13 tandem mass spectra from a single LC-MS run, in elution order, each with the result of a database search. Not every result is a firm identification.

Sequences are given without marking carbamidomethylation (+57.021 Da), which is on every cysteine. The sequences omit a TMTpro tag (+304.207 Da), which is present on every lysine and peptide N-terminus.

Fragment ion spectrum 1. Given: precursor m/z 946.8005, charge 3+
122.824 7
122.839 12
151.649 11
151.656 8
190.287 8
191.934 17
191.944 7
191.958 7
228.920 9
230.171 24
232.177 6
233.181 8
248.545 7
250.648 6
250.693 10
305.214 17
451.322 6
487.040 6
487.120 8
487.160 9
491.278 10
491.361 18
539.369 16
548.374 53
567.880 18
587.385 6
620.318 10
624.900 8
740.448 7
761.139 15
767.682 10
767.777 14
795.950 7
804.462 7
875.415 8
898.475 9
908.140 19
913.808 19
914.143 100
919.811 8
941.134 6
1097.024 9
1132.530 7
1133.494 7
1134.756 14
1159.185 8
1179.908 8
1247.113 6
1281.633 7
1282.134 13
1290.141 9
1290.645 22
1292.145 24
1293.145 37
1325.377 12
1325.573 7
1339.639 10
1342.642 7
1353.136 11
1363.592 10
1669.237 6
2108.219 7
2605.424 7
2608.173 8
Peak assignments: {"451.322": "y(1)", "548.374": "y(2)", "539.369": "y(4)^2", "1134.756": "y(5)", "567.880": "y(5)^2", "624.900": "y(6)^2", "804.462": "y(9)^2", "491.278": "b(2)", "620.318": "b(3)", "795.950": "y(9)-17^2", "875.415": "b(6)-98", "1133.494": "b(8)-98", "1363.592": "b(10)-98", "1097.024": "b(15)-98^2", "914.143": "precursor-98^3", "941.134": "precursor-17^3", "587.385": "int(GPK)", "305.214": "cleaved tag"}
Match: GEEGS[Phospho]EEEETENGPKPK (0.98)
Intensity explained: 38%
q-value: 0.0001
Protein's organism: Mus musculus
Measured neutral mass: 2837.380 Da

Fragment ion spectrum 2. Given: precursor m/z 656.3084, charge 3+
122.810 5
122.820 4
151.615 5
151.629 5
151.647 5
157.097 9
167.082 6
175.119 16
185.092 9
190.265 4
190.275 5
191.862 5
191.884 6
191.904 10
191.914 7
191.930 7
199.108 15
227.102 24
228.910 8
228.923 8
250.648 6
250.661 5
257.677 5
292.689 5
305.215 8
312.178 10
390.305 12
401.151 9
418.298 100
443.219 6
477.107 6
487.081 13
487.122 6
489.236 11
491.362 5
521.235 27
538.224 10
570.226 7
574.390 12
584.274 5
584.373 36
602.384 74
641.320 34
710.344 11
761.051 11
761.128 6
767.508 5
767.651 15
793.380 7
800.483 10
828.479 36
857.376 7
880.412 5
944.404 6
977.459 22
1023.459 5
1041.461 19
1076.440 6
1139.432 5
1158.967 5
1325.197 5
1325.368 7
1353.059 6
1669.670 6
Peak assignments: {"175.119": "y(1)", "312.178": "y(2)", "443.219": "y(3)", "641.320": "y(5)", "1139.432": "y(9)", "570.226": "y(9)^2", "418.298": "b(1)", "602.384": "b(3)", "828.479": "b(5)", "710.344": "y(6)-98", "857.376": "y(7)-98", "944.404": "y(8)-98", "1041.461": "y(9)-98", "521.235": "y(9)-98^2", "538.224": "y(9)-64^2", "584.373": "b(3)-18", "390.305": "a(1)", "574.390": "a(3)", "800.483": "a(5)", "157.097": "int(PS-28)", "167.082": "int(PS-18)", "185.092": "int(PS)", "199.108": "int(PT)", "227.102": "int(PE)", "305.215": "cleaved tag"}
Match: LPSPEPSM[Oxidation]S[Phospho]PTMHR (0.98)
Intensity explained: 65%
Protein's organism: Mus musculus
Measured neutral mass: 1965.903 Da

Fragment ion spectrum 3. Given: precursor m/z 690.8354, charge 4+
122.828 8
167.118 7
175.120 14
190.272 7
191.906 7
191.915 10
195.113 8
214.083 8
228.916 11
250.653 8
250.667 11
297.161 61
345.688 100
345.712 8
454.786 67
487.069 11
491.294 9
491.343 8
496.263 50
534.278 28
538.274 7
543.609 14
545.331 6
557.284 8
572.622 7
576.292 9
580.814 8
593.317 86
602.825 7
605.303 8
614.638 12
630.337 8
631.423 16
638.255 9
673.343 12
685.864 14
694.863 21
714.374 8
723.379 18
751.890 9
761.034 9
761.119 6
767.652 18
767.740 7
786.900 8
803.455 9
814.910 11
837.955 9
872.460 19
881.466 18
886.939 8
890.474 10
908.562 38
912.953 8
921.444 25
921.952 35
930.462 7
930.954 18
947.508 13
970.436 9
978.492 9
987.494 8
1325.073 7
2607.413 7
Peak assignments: {"175.120": "y(1)", "496.263": "y(4)", "593.317": "y(5)", "297.161": "y(5)^2", "345.688": "y(6)^2", "803.455": "y(7)", "947.508": "y(9)", "631.423": "b(3)", "602.825": "b(8)^2", "694.863": "b(10)^2", "723.379": "b(11)^2", "751.890": "b(12)^2", "576.292": "y(5)-17", "673.343": "y(6)-17", "908.562": "b(6)-98", "454.786": "b(6)-98^2", "685.864": "b(10)-18^2", "714.374": "b(11)-18^2", "814.910": "b(14)-98^2", "886.939": "b(16)-98^2", "970.436": "b(17)-18^2", "167.118": "int(PP-28)", "195.113": "int(PP)"}
Match: GLRPPT[Phospho]PTPSGGS[Phospho]GSGSLPPPSHR (0.45) / GLRPPT[Phospho]PTPS[Phospho]GGSGSGSLPPPSHR (0.30) / GLRPPT[Phospho]PTPSGGSGS[Phospho]GSLPPPSHR (0.20)
Positional isomers that this scan does not fully resolve.
Protein's organism: Mus musculus
Measured neutral mass: 2759.312 Da

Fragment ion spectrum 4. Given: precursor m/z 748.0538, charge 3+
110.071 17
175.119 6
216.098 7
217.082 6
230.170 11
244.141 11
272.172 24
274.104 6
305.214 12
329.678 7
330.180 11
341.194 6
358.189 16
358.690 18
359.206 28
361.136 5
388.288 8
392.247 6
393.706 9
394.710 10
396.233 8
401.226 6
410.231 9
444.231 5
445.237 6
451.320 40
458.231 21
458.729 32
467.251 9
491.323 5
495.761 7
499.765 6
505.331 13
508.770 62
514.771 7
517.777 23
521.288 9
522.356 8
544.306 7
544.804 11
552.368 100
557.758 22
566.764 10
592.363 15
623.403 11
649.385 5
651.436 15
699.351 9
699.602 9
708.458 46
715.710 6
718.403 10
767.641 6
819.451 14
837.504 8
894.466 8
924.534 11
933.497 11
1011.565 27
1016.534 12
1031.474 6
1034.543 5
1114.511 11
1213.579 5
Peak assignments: {"451.320": "y(1)", "552.368": "y(2)", "651.436": "y(3)", "708.458": "y(4)", "837.504": "y(5)", "924.534": "y(6)", "1011.565": "y(7)", "392.247": "b(1)", "505.331": "b(2)", "592.363": "b(3)", "649.385": "b(4)", "1031.474": "b(7)", "718.403": "b(5)-98", "819.451": "b(6)-98", "933.497": "b(7)-98", "1034.543": "b(8)-98", "1114.511": "b(8)-18", "1213.579": "b(9)-18", "274.104": "int(SEG)", "361.136": "int(SSEG)", "305.214": "cleaved tag"}
Match: SLSGS[Phospho]TNTVSSEGVTK (0.85) / SLSGST[Phospho]NTVSSEGVTK (0.10)
Positional isomers that this scan does not fully resolve.
Intensity explained: 41%
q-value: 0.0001
Protein's organism: Mus musculus
Measured neutral mass: 2241.140 Da

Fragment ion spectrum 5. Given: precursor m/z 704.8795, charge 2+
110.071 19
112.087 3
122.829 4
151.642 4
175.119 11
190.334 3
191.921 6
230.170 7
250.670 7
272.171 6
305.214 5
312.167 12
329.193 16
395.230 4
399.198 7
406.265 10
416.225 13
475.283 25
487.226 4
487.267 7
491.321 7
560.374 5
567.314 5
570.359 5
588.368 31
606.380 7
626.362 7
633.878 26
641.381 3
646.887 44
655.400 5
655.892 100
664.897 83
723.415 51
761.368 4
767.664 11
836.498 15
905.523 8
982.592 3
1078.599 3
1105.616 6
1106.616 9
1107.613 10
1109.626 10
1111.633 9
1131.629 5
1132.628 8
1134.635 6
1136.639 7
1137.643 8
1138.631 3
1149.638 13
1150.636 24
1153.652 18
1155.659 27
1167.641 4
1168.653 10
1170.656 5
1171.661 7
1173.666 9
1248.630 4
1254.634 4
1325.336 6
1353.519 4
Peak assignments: {"175.119": "y(1)", "329.193": "y(3)", "416.225": "y(4)", "626.362": "y(6)", "723.415": "y(7)", "836.498": "y(8)", "406.265": "b(1)", "312.167": "y(3)-17", "399.198": "y(4)-17", "905.523": "y(9)-98", "475.283": "b(2)-98", "588.368": "b(3)-98", "982.592": "b(7)-98", "655.892": "precursor-98^2", "395.230": "int(PPIS)", "112.087": "immonium R-17", "305.214": "cleaved tag"}
Match: TS[Phospho]LPPISPGR (0.99)
Intensity explained: 40%
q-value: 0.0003
Protein's organism: Mus musculus
Measured neutral mass: 1407.744 Da

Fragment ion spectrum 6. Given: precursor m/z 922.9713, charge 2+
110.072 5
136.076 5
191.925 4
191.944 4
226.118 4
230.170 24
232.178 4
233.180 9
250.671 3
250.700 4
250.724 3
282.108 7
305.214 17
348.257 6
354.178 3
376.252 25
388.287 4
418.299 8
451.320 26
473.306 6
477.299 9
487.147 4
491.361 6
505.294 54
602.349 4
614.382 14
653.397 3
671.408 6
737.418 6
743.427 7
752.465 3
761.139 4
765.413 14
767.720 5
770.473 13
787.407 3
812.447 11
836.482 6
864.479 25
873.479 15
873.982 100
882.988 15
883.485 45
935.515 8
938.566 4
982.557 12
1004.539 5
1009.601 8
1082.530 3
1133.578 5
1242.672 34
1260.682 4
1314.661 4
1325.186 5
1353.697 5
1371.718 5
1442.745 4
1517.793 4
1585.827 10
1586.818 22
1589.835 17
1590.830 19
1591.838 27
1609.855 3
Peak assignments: {"451.320": "y(1)", "614.382": "y(2)", "743.427": "y(3)", "376.252": "b(1)", "505.294": "b(2)", "602.349": "b(3)", "765.413": "b(4)", "864.479": "b(5)", "935.515": "b(6)", "812.447": "y(4)-98", "883.485": "y(5)-98", "982.557": "y(6)-98", "1242.672": "y(8)-98", "1371.718": "y(9)-98", "1004.539": "b(7)-98", "1133.578": "b(8)-98", "348.257": "a(1)", "477.299": "a(2)", "737.418": "a(4)", "836.482": "a(5)", "873.982": "precursor-98^2", "136.076": "immonium Y", "305.214": "cleaved tag"}
Match: AEPYVAS[Phospho]EYK (0.99)
Intensity explained: 59%
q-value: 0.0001
Protein's organism: Mus musculus
Measured neutral mass: 1843.928 Da

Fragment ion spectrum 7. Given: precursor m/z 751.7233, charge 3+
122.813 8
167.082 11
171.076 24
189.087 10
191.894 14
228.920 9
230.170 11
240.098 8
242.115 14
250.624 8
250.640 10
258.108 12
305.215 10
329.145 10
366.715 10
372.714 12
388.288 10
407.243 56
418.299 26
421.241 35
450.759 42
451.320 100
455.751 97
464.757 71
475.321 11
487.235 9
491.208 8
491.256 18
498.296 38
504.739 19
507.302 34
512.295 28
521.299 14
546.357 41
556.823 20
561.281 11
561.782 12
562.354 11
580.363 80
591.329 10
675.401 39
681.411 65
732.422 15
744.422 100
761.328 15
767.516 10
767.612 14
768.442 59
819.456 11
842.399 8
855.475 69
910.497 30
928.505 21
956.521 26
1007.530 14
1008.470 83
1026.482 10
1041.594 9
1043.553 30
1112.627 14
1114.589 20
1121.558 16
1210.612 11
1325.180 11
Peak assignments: {"451.320": "y(1)", "580.363": "y(2)", "681.411": "y(3)", "768.442": "y(4)", "855.475": "y(5)", "956.521": "y(6)", "1043.553": "y(7)", "1114.589": "y(8)", "418.299": "b(1)", "475.321": "b(2)", "546.357": "b(3)", "675.401": "b(4)", "842.399": "b(5)", "1026.482": "b(7)", "1210.612": "b(9)", "562.354": "y(2)-18", "744.422": "b(5)-98", "928.505": "b(7)-98", "1008.470": "b(7)-18", "1041.594": "b(8)-98", "1121.558": "b(8)-18", "1112.627": "b(9)-98", "171.076": "int(ST-18)", "189.087": "int(ST)", "240.098": "int(GAE-18)", "258.108": "int(GAE)", "305.215": "cleaved tag"}
Match: LGAES[Phospho]PSIASTSSTEK (0.99)
Intensity explained: 54%
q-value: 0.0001
Protein's organism: Mus musculus
Measured neutral mass: 2252.148 Da

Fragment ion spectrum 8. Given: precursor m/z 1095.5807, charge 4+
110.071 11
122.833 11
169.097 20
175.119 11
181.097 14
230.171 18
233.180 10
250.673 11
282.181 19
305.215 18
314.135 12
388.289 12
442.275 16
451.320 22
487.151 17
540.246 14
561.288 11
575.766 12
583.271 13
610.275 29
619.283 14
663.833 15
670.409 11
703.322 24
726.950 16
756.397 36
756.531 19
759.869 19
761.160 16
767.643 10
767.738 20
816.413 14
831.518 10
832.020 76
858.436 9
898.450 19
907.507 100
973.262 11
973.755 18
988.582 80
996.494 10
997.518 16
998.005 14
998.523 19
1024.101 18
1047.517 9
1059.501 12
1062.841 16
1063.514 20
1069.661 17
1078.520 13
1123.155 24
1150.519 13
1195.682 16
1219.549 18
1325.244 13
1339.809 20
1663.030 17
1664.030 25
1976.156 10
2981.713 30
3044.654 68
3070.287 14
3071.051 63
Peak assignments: {"451.320": "y(1)", "907.507": "y(5)", "1339.809": "y(6)", "670.409": "y(6)^2", "726.950": "y(7)^2", "1663.030": "y(9)", "832.020": "y(9)^2", "1976.156": "y(12)", "988.582": "y(12)^2", "1024.101": "y(13)^2", "1123.155": "y(15)^2", "442.275": "b(1)", "540.246": "b(7)^2", "1150.519": "b(8)", "575.766": "b(8)^2", "619.283": "b(9)^2", "703.322": "b(11)^2", "759.869": "b(12)^2", "816.413": "b(13)^2", "756.397": "b(5)-98", "1219.549": "b(9)-18", "610.275": "b(9)-18^2", "169.097": "int(PA)", "282.181": "int(PAL)", "314.135": "int(PTD)", "583.271": "int(PTAPTD)", "756.531": "int(PILK)", "110.071": "immonium H", "305.215": "cleaved tag", "1664.030": "y(9) iso1"}
Match: HSGTS[Phospho]PQASPALLTEEGSPTAPTDPILKPEETK (0.80) / HS[Phospho]GTSPQASPALLTEEGSPTAPTDPILKPEETK (0.10) / HSGT[Phospho]SPQASPALLTEEGSPTAPTDPILKPEETK (0.10)
Positional isomers that this scan does not fully resolve.
Protein's organism: Mus musculus
Measured neutral mass: 4378.294 Da

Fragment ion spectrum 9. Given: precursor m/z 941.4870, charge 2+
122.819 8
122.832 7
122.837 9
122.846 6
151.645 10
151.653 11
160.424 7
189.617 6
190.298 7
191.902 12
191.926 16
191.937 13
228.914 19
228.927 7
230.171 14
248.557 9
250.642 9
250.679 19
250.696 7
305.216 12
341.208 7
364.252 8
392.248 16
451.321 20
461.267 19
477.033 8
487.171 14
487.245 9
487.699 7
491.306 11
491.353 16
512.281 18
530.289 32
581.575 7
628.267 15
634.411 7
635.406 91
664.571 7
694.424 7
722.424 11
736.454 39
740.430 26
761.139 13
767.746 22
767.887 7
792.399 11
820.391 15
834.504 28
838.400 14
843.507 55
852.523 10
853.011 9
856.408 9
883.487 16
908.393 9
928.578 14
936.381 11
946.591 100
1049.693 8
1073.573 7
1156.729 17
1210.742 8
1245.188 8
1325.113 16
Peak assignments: {"451.321": "y(1)", "635.406": "y(3)", "736.454": "y(4)", "946.591": "y(6)", "1156.729": "y(8)", "392.248": "b(1)", "936.381": "b(5)", "928.578": "y(6)-18", "461.267": "b(2)-98", "628.267": "b(3)-98", "838.400": "b(5)-98", "364.252": "a(1)", "908.393": "a(5)", "305.216": "cleaved tag"}
Match: SS[Phospho]S[Phospho]PIPLTPSK (0.98)
Intensity explained: 38%
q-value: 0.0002
Protein's organism: Mus musculus
Measured neutral mass: 1880.959 Da

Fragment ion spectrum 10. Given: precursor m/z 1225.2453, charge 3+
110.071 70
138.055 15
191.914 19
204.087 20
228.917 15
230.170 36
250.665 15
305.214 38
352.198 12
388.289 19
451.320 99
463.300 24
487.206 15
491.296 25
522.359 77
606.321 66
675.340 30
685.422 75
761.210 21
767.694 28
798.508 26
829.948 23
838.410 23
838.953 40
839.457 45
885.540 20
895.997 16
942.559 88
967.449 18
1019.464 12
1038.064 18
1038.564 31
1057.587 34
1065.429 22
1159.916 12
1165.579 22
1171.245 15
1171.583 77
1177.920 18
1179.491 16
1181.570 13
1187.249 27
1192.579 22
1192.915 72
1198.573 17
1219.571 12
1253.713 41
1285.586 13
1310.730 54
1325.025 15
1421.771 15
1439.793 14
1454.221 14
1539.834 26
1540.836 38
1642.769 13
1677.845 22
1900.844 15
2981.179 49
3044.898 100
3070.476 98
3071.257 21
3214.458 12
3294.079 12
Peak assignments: {"451.320": "y(1)", "522.359": "y(2)", "685.422": "y(3)", "798.508": "y(4)", "885.540": "y(5)", "942.559": "y(6)", "1057.587": "y(7)", "1253.713": "y(9)", "1310.730": "y(10)", "1539.834": "y(12)", "838.953": "y(13)^2", "1038.064": "y(17)^2", "491.296": "b(1)", "606.321": "b(2)", "1065.429": "b(5)", "1421.771": "y(11)-17", "829.948": "y(13)-18^2", "675.340": "b(3)-98", "838.410": "b(4)-98", "967.449": "b(5)-98", "463.300": "a(1)", "1192.579": "precursor-98^3", "1219.571": "precursor-17^3", "352.198": "int(LHT)", "110.071": "immonium H", "305.214": "cleaved tag", "839.457": "y(13)^2 iso1", "1038.564": "y(17)^2 iso1", "1192.915": "precursor-98^3 iso1", "1540.836": "y(12) iso1"}
Match: WDS[Phospho]YENM[Oxidation]SADGEVLHTQGPVDGSLYAK (0.99)
Intensity explained: 58%
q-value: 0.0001
Protein's organism: Mus musculus
Measured neutral mass: 3672.714 Da

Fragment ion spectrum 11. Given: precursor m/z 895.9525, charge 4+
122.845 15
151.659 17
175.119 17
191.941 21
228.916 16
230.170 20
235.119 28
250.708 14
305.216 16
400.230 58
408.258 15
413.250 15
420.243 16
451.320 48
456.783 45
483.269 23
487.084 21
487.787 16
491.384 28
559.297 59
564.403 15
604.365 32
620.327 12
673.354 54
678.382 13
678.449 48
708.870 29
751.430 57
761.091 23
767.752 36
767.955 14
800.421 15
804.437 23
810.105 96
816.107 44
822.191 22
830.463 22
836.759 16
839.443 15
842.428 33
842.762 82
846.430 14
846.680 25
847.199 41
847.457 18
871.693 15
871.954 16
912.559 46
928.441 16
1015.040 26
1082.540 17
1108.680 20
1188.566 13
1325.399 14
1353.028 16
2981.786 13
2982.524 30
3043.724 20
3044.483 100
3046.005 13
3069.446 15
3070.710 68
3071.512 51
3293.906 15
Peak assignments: {"451.320": "y(1)", "564.403": "y(2)", "678.449": "y(3)", "408.258": "y(4)^2", "912.559": "y(5)", "456.783": "y(5)^2", "1108.680": "y(7)", "420.243": "b(1)", "305.216": "cleaved tag"}
Match: DGNKS[Phospho]QDS[Phospho]GIAEMEELPVPHNIK (0.90)
Intensity explained: 15%
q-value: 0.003
Protein's organism: Mus musculus
Measured neutral mass: 3579.781 Da

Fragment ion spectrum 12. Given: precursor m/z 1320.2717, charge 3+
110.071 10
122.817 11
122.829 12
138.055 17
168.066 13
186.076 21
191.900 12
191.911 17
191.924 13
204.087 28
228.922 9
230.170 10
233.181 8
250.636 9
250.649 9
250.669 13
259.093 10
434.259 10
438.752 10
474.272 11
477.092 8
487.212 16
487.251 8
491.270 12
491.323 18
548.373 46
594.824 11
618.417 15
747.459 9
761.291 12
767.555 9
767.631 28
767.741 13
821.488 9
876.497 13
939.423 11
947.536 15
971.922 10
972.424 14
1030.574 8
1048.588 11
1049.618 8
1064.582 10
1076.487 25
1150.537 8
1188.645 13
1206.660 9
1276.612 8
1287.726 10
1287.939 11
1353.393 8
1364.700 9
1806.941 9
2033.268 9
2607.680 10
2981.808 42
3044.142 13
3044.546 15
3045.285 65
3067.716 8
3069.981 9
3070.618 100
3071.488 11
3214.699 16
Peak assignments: {"548.373": "y(2)", "821.488": "y(4)", "1064.582": "y(6)", "434.259": "b(1)", "939.423": "b(6)", "1076.487": "b(7)", "971.922": "b(15)-98^2", "110.071": "immonium H", "972.424": "b(15)-98^2 iso1"}
Match: ESESSDHPPMVS[Phospho]EEDISVGYSTFQDCLPK (0.70) / ESESSDHPPMVSEEDISVGY[Phospho]STFQDCLPK (0.10) / other (0.20)
Positional isomers that this scan does not fully resolve.
Measured neutral mass: 3957.793 Da

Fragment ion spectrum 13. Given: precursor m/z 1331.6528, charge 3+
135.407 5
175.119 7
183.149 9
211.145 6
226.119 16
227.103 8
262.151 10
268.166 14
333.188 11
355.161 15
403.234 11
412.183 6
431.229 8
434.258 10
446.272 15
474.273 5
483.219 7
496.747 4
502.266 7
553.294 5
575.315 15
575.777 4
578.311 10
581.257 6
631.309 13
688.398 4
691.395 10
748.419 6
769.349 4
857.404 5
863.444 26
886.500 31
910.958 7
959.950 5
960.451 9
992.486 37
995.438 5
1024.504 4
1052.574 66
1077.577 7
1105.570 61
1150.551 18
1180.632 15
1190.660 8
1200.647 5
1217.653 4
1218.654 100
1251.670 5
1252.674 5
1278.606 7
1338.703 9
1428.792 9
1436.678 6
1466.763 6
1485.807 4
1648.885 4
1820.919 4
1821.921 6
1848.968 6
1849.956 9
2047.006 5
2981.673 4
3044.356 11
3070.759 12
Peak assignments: {"175.119": "y(1)", "262.151": "y(2)", "333.188": "y(3)", "446.272": "y(4)", "575.315": "y(5)", "688.398": "y(6)", "886.500": "y(8)", "1150.551": "y(10)", "575.777": "y(10)^2", "1278.606": "y(12)", "1436.678": "y(14)", "959.950": "y(19)^2", "434.258": "b(1)", "578.311": "b(3)", "691.395": "b(4)", "748.419": "b(5)", "863.444": "b(6)", "992.486": "b(7)", "1105.570": "b(8)", "1218.654": "b(9)", "1428.792": "b(11)", "1485.807": "b(12)", "1648.885": "b(13)", "1848.968": "b(15)", "1052.574": "y(10)-98", "1180.632": "y(12)-98", "1251.670": "y(13)-98", "1338.703": "y(14)-98", "1466.763": "y(16)-98", "1820.919": "y(19)-98", "910.958": "y(19)-98^2", "2047.006": "y(21)-98", "1200.647": "b(9)-18", "1077.577": "a(8)", "1190.660": "a(9)", "183.149": "int(LP-28)", "211.145": "int(LP)", "226.119": "int(PQ)", "227.103": "int(EP)", "268.166": "int(PLG)", "355.161": "int(EPQ)", "412.183": "int(PQEG)", "431.229": "int(PLGY)", "483.219": "int(PQEGA)", "502.266": "int(PLGYA)", "581.257": "int(PEPQE)", "631.309": "int(PLGYAE)", "960.451": "y(19)^2 iso1", "1252.674": "y(13)-98 iso1", "1821.921": "y(19)-98 iso1", "1849.956": "b(15) iso1"}
Match: EGSLGDELLPLGYAEPEPQEGASAGAPS[Phospho]PTLELASR (0.99)
Intensity explained: 90%
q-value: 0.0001
Protein's organism: Mus musculus
Measured neutral mass: 3991.937 Da

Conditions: The specimen is from Mus musculus. Sample conditions: material: whole brain; time: postnatal day 21; extract: phosphopeptide immunoaffinity enrichment. Proteins were proteolysed with trypsin. Instrument = Orbitrap Fusion; fragmentation = HCD.